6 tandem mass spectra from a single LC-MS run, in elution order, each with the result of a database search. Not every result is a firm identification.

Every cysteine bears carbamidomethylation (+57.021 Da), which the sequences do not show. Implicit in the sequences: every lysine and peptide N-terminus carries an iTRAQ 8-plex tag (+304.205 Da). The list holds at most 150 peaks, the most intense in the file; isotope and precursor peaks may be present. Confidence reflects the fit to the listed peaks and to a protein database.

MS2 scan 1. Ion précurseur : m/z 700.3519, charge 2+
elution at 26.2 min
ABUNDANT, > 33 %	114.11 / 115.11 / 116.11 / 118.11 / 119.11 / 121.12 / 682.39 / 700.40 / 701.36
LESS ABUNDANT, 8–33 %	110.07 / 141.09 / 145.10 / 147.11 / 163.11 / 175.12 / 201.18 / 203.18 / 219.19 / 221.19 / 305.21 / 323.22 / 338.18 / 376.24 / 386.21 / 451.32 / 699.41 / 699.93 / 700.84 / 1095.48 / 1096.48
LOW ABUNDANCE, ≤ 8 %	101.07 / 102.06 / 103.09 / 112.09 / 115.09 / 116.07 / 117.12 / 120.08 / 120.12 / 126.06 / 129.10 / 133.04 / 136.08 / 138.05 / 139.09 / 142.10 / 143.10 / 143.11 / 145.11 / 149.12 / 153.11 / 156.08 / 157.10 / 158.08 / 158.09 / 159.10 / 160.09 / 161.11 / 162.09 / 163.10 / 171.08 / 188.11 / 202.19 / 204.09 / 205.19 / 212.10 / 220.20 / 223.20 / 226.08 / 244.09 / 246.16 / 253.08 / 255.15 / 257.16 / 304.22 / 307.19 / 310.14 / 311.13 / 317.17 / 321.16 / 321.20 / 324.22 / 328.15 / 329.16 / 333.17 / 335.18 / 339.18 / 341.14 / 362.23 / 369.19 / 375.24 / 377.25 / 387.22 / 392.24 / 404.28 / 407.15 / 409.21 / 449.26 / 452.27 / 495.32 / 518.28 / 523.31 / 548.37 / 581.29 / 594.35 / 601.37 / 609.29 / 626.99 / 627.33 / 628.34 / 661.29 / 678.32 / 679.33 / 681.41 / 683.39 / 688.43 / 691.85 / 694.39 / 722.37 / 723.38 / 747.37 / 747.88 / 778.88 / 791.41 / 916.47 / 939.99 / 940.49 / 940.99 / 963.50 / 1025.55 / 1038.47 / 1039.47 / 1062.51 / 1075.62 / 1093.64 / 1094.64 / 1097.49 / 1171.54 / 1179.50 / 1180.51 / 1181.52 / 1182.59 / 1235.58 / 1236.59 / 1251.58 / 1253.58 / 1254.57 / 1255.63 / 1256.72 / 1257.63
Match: GSCIPNEYR [leaning]
Fragment ions: 114.11 reporter | 118.11 reporter | 115.11 reporter | 116.11 reporter | 119.11 reporter | 121.12 reporter | 175.12 y1 | 338.18 y2 | 305.21 intact tag | 678.32 y5 | 136.08 imm(Y) | 609.29 b3 | 362.23 b1 | 722.37 b4 | 117.12 reporter | 661.29 y5-NH3 | 158.09 y1-NH3 | 120.12 reporter | 1062.51 b7 | 112.09 imm(R-NH3) | 1038.47 y8 | 691.85 parent-NH3²⁺ | 723.38 b4 iso1 | 339.18 y2 iso1 | 791.41 y6 | 449.26 b2 | 321.16 y2-NH3 | 133.04 imm(C(cam)) | 102.06 imm(E) | 1039.47 y8 iso1

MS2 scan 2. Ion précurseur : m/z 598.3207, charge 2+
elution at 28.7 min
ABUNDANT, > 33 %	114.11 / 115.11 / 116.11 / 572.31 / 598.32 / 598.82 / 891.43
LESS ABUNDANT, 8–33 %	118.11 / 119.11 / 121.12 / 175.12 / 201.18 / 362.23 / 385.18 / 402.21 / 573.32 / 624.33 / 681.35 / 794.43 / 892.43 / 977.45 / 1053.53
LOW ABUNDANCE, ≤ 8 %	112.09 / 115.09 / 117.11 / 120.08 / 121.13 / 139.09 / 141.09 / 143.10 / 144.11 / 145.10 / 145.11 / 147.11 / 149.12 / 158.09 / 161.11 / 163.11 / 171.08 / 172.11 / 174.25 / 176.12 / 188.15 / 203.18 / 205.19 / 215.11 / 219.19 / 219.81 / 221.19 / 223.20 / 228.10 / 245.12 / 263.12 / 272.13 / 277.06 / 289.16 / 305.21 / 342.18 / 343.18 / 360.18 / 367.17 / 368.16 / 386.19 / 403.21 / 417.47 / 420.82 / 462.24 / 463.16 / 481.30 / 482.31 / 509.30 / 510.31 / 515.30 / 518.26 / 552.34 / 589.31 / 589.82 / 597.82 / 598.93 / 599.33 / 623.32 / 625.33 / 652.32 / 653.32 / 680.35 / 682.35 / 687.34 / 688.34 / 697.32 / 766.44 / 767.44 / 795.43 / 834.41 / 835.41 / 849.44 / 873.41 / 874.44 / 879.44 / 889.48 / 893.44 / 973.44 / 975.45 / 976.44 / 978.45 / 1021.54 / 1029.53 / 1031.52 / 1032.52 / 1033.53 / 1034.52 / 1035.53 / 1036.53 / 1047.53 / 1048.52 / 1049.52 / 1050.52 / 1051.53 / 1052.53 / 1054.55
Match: GFDGLP[+15.9949]GGR [fairly confident]
Intensity explained: 68% | Bonds covered: 7 of 8
Fragment ions: 598.32 parent²⁺ | 598.82 parent²⁺ iso1 | 572.31 y6 | 114.11 reporter | 116.11 reporter | 115.11 reporter | 385.18 y4-NH3 | 121.12 reporter | 118.11 reporter | 402.21 y4 | 624.33 b3 | 119.11 reporter | 362.23 b1 | 573.32 y6 iso1 | 794.43 b5 | 681.35 b4 | 175.12 y1 | 766.44 a5 | 834.41 y8 | 687.34 y7 | 599.33 parent²⁺ iso2 | 481.30 a2 | 625.33 b3 iso1 | 509.30 b2 | 112.09 imm(R-NH3) | 386.19 y4-NH3 iso1 | 795.43 b5 iso1 | 158.09 y1-NH3 | 228.10 internal P[+15.9949]GG | 589.31 parent-H2O²⁺ | 682.35 b4 iso1 | 688.34 y7 iso1 | 171.08 internal P[+15.9949]G | 835.41 y8 iso1 | 767.44 a5 iso1 | 215.11 y2-NH3 | 403.21 y4 iso1 | 272.13 y3-NH3 | 482.31 a2 iso1 | 510.31 b2 iso1 | 889.48 b6-H2O | 1021.54 b8 | 289.16 y3 | 117.11 reporter | 515.30 y5 | 176.12 y1 iso1

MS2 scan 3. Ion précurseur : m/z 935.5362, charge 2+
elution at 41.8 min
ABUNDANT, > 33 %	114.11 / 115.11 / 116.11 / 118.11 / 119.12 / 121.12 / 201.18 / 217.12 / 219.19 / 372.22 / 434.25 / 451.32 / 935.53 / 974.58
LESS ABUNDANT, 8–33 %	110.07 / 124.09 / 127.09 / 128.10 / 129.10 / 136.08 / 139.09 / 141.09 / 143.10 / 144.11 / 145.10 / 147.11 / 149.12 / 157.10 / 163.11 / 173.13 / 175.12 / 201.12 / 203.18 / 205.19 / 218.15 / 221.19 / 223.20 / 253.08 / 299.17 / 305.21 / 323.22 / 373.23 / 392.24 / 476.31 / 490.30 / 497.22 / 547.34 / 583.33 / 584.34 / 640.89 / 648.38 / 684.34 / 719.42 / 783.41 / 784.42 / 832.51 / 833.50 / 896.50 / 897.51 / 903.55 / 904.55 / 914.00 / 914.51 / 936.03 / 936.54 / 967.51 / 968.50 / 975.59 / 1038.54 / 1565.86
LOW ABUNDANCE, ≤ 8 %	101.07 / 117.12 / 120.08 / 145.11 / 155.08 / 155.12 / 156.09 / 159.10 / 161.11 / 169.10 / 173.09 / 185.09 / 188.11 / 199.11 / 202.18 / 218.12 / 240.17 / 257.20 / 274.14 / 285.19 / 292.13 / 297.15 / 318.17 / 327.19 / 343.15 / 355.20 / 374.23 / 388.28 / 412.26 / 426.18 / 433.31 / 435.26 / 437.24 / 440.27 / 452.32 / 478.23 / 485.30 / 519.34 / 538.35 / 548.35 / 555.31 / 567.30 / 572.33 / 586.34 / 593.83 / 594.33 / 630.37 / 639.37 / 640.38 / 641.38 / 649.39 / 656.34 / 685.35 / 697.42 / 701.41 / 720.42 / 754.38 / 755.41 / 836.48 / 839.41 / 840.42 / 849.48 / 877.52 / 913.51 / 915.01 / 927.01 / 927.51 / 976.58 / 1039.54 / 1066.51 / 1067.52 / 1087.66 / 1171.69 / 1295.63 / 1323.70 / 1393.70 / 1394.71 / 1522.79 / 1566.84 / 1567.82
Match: SYEVIPPELSK [leaning]
Fragment ions: 116.11 reporter | 115.11 reporter | 114.11 reporter | 121.12 reporter | 118.11 reporter | 119.12 reporter | 974.58 y6 | 935.53 parent²⁺ | 451.32 y1 | 936.03 parent²⁺ iso1 | 783.41 b4 | 896.50 b5 | 684.34 b3 | 305.21 intact tag | 975.59 y6 iso1 | 897.51 b5 iso1 | 136.08 imm(Y) | 392.24 b1 | 784.42 b4 iso1 | 117.12 reporter | 685.35 b3 iso1 | 452.32 y1 iso1 | 538.35 y2 | 877.52 y5 | 555.31 b2 | 1087.66 y7

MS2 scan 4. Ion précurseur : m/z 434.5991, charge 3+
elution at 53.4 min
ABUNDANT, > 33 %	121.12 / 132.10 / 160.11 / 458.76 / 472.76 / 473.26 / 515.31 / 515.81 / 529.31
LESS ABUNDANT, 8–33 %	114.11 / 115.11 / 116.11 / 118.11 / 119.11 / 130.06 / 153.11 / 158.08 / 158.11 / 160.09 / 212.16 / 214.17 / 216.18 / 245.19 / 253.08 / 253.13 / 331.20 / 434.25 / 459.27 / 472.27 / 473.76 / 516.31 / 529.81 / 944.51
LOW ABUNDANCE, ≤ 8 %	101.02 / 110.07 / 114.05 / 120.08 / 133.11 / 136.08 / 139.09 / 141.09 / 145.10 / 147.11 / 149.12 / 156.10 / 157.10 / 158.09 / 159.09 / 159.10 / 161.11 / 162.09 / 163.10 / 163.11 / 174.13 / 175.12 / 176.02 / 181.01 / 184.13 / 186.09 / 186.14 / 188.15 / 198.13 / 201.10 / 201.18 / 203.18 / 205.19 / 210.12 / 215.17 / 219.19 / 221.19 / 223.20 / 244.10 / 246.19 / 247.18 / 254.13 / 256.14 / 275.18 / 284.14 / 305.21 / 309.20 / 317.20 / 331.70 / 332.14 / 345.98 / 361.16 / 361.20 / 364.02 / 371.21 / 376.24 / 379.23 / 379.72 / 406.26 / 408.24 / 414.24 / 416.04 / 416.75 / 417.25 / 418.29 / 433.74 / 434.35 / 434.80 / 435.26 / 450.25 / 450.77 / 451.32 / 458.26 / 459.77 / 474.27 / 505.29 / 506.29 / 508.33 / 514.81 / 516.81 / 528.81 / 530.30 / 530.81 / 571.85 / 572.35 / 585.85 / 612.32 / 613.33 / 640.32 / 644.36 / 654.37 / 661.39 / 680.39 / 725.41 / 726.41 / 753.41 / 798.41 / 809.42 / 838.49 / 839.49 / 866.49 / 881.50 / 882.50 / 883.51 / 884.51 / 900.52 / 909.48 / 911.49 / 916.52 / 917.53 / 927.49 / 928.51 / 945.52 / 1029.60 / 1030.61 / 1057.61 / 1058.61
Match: AERPWIIL [confident]
Intensity explained: 38% | Bonds covered: 7 of 7
Fragment ions: 472.76 b5²⁺ | 132.10 y1 | 529.31 b6²⁺ | 473.26 b5²⁺ iso1 | 121.12 reporter | 118.11 reporter | 119.11 reporter | 529.81 b6²⁺ iso1 | 944.51 b5 | 116.11 reporter | 114.11 reporter | 115.11 reporter | 473.76 b5²⁺ iso2 | 245.19 y2 | 331.20 b3²⁺ | 305.21 intact tag | 1029.60 a6 | 916.52 a5 | 644.36 b3-NH3 | 376.24 b1 | 945.52 b5 iso1 | 1057.61 b6 | 530.30 b6²⁺ iso2 | 379.72 b4²⁺ | 661.39 b3 | 505.29 b2 | 331.70 b3²⁺ iso1 | 585.85 b7²⁺ | 159.09 imm(W) | 133.11 y1 iso1 | 1058.61 b6 iso1 | 927.49 b5-NH3 | 917.53 a5 iso1 | 1030.61 a6 iso1 | 371.21 b4-NH3²⁺ | 506.29 b2 iso1 | 246.19 y2 iso1 | 474.27 b5²⁺ iso3 | 530.81 b6²⁺ iso3

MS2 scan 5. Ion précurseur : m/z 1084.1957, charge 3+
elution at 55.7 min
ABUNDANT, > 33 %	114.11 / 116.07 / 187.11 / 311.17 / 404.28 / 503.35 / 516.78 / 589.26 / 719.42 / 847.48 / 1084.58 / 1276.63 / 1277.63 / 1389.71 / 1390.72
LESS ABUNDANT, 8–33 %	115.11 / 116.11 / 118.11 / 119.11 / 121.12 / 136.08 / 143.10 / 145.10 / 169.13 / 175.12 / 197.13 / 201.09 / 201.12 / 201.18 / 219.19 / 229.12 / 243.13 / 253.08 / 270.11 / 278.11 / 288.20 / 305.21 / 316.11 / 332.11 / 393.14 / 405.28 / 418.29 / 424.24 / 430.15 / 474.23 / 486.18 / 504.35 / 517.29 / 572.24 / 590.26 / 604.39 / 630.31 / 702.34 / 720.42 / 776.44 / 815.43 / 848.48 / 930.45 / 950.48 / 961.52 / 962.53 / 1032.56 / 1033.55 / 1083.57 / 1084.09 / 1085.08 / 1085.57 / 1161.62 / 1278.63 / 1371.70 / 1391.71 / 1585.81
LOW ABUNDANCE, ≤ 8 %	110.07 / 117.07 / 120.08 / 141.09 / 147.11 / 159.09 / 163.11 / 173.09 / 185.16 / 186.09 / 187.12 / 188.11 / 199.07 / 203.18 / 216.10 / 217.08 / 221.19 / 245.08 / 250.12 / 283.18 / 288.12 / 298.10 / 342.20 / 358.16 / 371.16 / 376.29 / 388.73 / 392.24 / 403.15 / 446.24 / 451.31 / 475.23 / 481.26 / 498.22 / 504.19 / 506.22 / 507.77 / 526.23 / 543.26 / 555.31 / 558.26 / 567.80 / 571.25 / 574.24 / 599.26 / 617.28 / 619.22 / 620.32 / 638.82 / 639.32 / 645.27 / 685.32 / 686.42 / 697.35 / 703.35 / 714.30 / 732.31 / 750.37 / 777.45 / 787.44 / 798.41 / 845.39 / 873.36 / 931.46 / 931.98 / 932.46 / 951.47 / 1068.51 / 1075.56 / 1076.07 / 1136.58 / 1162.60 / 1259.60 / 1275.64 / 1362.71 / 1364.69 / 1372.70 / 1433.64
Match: VVTDGANAEDLPVNYDLLDTATDDLEAP [fairly confident]
Intensity explained: 52% | Bonds covered: 13 of 27
Fragment ions: 404.28 b1 | 1276.63 b10 | 1389.71 b11 | 187.11 y2 | 503.35 b2 | 589.26 internal PVNYD | 1277.63 b10 iso1 | 719.42 b4 | 1390.72 b11 iso1 | 114.11 reporter | 311.17 internal PVN | 847.48 b6 | 116.11 reporter | 115.11 reporter | 961.52 b7 | 118.11 reporter | 332.11 internal TDD | 1032.56 b8 | 119.11 reporter | 604.39 b3 | 121.12 reporter | 776.44 b5 | 1391.71 b11 iso2 | 1278.63 b10 iso2 | 590.26 internal PVNYD iso1 | 962.53 b7 iso1 | 702.34 internal PVNYDL | 393.14 internal NYD | 1161.62 b9 | 474.23 internal PVNY | 720.42 b4 iso1 | 405.28 b1 iso1 | 430.15 internal NAED | 848.48 b6 iso1 | 270.11 internal DTA-H2O | 1585.81 b13 | 504.35 b2 iso1 | 316.11 internal AED | 1371.70 b11-H2O | 136.08 imm(Y) | 703.35 internal PVNYDL iso1 | 506.22 internal NYDL | 403.15 internal ATDD | 1259.60 b10-NH3 | 1372.70 b11-H2O iso1 | 376.29 a1 | 342.20 internal DLL | 298.10 internal AED-H2O | 188.11 y2 iso1 | 358.16 internal EDL | 777.45 b5 iso1 | 288.12 internal DTA

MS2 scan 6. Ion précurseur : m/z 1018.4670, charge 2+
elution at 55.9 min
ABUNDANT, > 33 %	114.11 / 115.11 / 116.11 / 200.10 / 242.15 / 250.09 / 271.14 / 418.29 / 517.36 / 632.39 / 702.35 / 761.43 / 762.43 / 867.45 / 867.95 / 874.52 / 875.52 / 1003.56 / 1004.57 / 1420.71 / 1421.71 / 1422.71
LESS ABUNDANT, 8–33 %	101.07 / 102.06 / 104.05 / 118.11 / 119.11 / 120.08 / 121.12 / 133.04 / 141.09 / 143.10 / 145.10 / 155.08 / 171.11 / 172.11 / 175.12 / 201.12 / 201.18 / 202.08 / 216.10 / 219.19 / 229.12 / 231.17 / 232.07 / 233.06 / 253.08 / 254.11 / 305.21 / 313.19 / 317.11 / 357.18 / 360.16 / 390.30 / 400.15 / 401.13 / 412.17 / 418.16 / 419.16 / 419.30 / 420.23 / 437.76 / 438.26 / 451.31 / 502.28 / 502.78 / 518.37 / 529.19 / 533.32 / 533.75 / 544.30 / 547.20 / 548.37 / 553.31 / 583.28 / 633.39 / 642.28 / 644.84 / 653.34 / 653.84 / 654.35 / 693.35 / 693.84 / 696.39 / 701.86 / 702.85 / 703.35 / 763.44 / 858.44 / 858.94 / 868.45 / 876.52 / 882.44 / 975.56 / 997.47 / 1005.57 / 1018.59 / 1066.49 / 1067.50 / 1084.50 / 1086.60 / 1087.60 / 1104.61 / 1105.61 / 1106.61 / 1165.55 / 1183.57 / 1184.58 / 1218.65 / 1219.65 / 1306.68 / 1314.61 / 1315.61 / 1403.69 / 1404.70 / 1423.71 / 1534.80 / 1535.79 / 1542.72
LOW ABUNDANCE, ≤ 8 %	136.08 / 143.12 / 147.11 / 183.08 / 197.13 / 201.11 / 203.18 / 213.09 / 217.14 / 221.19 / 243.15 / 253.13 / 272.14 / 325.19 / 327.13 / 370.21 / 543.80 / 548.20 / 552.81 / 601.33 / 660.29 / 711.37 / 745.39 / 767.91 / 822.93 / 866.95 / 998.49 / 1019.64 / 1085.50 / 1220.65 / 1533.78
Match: DIYGEDSVMIDMICA [fairly confident]
Intensity explained: 18% | Bonds covered: 10 of 14
Fragment ions: 250.09 y2 | 114.11 reporter | 115.11 reporter | 116.11 reporter | 1183.57 b8 | 118.11 reporter | 420.23 b1 | 119.11 reporter | 305.21 intact tag | 104.05 imm(M) | 1084.50 b7 | 121.12 reporter | 1066.49 b7-H2O | 533.32 b2 | 1314.61 b9 | 696.39 b3 | 232.07 y2-H2O | 997.47 b6 | 1184.58 b8 iso1 | 1165.55 b8-H2O | 1315.61 b9 iso1 | 1542.72 b11 | 133.04 imm(C(cam)) | 1067.50 b7-H2O iso1 | 102.06 imm(E) | 882.44 b5 | 1085.50 b7 iso1 | 136.08 imm(Y)

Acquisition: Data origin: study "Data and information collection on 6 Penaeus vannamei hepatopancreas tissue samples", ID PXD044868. Sampled organism(s): Penaeus vannamei. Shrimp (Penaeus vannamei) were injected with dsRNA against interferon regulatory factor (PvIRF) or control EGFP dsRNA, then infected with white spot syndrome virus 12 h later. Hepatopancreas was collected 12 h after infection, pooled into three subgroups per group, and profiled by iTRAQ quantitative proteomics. Sample conditions: material: hepatopancreas; treatment: white spot syndrome virus infection; time: 12 h post infection. Digest: trypsin. Instrument = Q Exactive HF.